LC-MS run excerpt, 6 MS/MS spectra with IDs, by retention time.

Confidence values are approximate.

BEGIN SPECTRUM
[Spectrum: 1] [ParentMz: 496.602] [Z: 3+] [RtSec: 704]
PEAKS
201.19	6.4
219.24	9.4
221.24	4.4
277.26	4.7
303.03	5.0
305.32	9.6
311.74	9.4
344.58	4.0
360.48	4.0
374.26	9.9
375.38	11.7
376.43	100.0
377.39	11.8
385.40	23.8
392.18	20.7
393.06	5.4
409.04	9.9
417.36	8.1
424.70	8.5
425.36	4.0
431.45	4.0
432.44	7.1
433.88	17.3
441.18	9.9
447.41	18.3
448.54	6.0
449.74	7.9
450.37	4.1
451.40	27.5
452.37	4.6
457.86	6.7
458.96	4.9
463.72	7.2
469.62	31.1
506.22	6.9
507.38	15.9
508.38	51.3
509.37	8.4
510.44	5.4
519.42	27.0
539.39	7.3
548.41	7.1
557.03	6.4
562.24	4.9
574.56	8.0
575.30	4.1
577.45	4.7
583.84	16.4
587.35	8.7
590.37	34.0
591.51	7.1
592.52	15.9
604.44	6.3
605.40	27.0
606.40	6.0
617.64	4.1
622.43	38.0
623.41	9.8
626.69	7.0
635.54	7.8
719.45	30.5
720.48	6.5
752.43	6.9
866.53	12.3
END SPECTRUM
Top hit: (itraq8)-AVDEM(ox)NGK(itraq8) (0.99)
Peak annotations:
311.74,y3^2+
376.43,b1
377.39,b1 iso1
385.40,y4^2+
433.88,b5^2+
447.41,a2
449.74,y5^2+
451.40,y1
452.37,y1 iso1
507.38,y6^2+
508.38,y2
509.37,y2 iso1
519.42,b7^2+
557.03,y7^2+
590.37,b3
591.51,b3 iso1
604.44,y3-H2O
605.40,y3-NH3
606.40,y3-NH3 iso1
622.43,y3
623.41,y3 iso1
719.45,b4
720.48,b4 iso1
752.43,y4-NH3
866.53,b5

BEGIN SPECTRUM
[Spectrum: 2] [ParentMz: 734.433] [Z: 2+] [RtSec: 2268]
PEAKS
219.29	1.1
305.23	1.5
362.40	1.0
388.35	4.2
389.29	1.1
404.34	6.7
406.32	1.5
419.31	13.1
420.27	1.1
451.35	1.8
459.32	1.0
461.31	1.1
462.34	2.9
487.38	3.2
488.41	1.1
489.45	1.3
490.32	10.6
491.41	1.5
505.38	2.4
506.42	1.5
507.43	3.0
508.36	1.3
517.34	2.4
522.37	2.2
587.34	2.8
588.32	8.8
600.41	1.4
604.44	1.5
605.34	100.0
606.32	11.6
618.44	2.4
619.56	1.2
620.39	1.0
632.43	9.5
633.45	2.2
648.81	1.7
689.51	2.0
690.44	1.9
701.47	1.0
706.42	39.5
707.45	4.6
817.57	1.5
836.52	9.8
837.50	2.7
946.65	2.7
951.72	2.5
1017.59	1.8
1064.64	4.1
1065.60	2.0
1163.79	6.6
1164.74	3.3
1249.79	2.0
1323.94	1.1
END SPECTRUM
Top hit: (itraq8)-VLDGQEAK(itraq8) (0.90)
Peak annotations:
404.34,b1
451.35,y1
489.45,a2
505.38,y2-NH3
517.34,b2
522.37,y2
632.43,b3
689.51,b4
836.52,y5
837.50,y5 iso1
946.65,b6
1017.59,b7
1064.64,y7
1065.60,y7 iso1

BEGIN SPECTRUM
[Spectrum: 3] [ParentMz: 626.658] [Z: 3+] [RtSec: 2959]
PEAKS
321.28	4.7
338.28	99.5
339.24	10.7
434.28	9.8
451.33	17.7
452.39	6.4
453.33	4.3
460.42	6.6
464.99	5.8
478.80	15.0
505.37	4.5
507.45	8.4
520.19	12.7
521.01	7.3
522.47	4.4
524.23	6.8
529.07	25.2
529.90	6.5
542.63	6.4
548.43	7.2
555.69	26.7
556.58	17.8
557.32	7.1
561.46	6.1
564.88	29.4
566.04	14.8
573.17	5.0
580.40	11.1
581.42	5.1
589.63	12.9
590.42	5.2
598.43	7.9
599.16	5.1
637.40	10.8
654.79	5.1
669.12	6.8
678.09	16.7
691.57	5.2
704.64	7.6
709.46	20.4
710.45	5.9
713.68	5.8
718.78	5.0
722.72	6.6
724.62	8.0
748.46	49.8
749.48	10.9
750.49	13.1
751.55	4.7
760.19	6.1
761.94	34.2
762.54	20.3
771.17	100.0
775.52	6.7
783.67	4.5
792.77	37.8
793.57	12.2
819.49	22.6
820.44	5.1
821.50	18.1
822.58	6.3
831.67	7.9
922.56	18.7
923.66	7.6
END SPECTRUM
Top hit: (itraq8)-EAQDAHTALLADYR (0.99)
Peak annotations:
338.28,y2
434.28,b1
478.80,b6^2+
505.37,b2
524.23,y4
564.88,b8^2+
637.40,y5
678.09,b10^2+
748.46,b4
749.48,b4 iso1
750.49,y6
751.55,y6 iso1
761.94,b12-H2O^2+
771.17,b12^2+
819.49,b5
820.44,b5 iso1
821.50,y7
822.58,y7 iso1
922.56,y8
923.66,y8 iso1

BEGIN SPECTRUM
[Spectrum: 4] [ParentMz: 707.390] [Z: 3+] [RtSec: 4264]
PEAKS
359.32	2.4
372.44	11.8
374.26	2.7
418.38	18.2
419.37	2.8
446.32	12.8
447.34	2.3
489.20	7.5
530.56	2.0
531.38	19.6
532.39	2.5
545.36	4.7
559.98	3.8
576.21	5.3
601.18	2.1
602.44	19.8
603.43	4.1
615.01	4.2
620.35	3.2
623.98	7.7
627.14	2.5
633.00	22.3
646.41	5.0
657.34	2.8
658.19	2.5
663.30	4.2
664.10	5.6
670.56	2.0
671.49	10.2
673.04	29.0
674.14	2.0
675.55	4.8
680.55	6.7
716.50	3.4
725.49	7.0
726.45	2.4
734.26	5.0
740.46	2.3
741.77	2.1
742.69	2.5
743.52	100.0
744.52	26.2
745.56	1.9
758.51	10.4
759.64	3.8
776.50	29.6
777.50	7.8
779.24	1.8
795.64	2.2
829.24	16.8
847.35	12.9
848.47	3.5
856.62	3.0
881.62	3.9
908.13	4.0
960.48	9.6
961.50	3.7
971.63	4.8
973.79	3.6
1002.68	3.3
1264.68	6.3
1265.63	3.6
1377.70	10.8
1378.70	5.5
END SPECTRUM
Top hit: (itraq8)-IIASSPEM(ox)DLPTVSALR (0.99)
Peak annotations:
359.32,y3
372.44,y7^2+
418.38,b1
419.37,b1 iso1
446.32,y4
447.34,y4 iso1
531.38,b2
532.39,b2 iso1
545.36,y5
559.98,y10^2+
602.44,b3
603.43,b3 iso1
633.00,b9^2+
646.41,y6
671.49,b4-H2O
673.04,y12^2+
716.50,y13^2+
725.49,y7-H2O
743.52,y7
744.52,y7 iso1
758.51,b5-H2O
759.64,b5-H2O iso1
776.50,b5
777.50,b5 iso1
795.64,y15^2+
829.24,b13-H2O^2+
856.62,y8
881.62,b14^2+
971.63,y9
1002.68,b7
1264.68,b9
1265.63,b9 iso1
1377.70,b10
1378.70,b10 iso1

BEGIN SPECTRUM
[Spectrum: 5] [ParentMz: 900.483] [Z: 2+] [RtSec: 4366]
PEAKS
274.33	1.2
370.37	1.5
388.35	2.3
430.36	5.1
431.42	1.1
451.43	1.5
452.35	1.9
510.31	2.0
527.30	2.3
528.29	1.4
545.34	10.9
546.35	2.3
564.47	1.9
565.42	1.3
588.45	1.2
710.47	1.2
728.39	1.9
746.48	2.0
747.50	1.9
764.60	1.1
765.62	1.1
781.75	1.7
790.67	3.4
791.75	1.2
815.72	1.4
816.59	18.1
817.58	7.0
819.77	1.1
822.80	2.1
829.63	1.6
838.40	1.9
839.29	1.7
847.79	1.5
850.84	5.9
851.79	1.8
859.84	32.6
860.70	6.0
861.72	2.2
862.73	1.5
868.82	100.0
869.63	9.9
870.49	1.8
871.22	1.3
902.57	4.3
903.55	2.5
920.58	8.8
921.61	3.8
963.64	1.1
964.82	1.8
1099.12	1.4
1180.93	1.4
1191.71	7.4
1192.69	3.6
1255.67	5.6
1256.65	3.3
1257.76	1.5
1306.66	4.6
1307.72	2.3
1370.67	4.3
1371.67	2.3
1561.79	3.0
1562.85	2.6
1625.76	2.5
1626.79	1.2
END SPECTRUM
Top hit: (itraq8)-M(ox)LSLDFLDDVRR (0.90)
Peak annotations:
430.36,y3
431.42,y3 iso1
527.30,y4-H2O
545.34,y4
546.35,y4 iso1
902.57,y7-H2O
920.58,y7
921.61,y7 iso1
1255.67,b8
1256.65,b8 iso1
1370.67,b9
1371.67,b9 iso1
1625.76,b11
1626.79,b11 iso1

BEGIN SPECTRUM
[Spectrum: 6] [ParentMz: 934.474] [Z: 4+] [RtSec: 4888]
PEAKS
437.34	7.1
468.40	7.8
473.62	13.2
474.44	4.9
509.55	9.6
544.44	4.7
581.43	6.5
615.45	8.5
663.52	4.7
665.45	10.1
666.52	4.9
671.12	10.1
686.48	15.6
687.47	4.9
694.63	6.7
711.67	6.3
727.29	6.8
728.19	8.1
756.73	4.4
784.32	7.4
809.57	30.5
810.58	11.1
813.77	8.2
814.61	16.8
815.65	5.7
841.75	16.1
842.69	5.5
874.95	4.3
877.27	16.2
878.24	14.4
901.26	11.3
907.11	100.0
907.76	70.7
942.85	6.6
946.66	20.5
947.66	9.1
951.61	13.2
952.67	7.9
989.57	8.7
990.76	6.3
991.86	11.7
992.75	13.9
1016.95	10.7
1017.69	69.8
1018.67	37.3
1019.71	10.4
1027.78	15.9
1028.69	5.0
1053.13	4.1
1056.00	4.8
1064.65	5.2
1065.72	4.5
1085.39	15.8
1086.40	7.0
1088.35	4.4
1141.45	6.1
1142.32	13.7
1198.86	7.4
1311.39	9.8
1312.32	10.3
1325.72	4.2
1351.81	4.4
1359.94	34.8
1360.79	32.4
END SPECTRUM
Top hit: (itraq8)-YLLDHAPPEILDAVEENGETC(cam)LHQAAALGQR (0.99)
Peak annotations:
468.40,b1
509.55,b6^2+
544.44,y5
581.43,b2
615.45,y6
663.52,y12^2+
671.12,b9^2+
686.48,y7
687.47,y7 iso1
694.63,b3
809.57,b4
810.58,b4 iso1
813.77,y15^2+
814.61,y8
815.65,y8 iso1
841.75,b12^2+
877.27,b13^2+
907.11,y25^3+
946.66,b5
947.66,b5 iso1
951.61,y9
952.67,y9 iso1
1017.69,b6
1018.67,b6 iso1
1027.78,y19^2+
1064.65,y10
1085.39,y20^2+
1311.39,y24^2+
1325.72,y12
1359.94,y25^2+

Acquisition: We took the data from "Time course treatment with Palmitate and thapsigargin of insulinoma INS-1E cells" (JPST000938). Organism of origin: Rattus rattus. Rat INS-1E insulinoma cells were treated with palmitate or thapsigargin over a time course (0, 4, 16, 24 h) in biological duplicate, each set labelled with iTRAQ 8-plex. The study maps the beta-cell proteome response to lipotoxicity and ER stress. Recorded for this sample: material: INS-1E insulinoma cells; strain: INS-1E. Digested with trypsin. Note that the data were acquired on LTQ Orbitrap Velos with CID fragmentation. Fragment tolerance: 0.5 m/z.